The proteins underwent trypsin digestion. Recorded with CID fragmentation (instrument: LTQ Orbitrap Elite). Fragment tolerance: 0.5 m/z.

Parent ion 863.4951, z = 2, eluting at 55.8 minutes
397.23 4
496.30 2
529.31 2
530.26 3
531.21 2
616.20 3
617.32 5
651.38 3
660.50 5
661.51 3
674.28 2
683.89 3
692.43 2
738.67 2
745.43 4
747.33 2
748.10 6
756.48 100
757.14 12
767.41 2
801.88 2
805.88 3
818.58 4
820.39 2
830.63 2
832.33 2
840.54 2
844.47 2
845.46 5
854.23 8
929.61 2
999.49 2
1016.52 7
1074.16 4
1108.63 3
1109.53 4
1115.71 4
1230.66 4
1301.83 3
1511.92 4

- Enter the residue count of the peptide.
  Residues: 16.

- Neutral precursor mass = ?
  The m/z less the proton mass (1.00728), all multiplied by 2, is 1724.976 Da.

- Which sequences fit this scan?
  TIPIADVSALKNELNK
Confidence: confident
Runners-up: none

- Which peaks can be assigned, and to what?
  m/z 397.23: a4
m/z 496.30: b5
m/z 617.32: y5
m/z 651.38: y12++
m/z 692.43: b7-H2O
m/z 745.43: y6
m/z 756.48: y14++
m/z 854.23: parent-H2O++
m/z 929.61: y8
m/z 1016.52: y9
m/z 1109.53: b11
m/z 1115.71: y10
m/z 1230.66: y11
m/z 1301.83: y12
m/z 1511.92: y14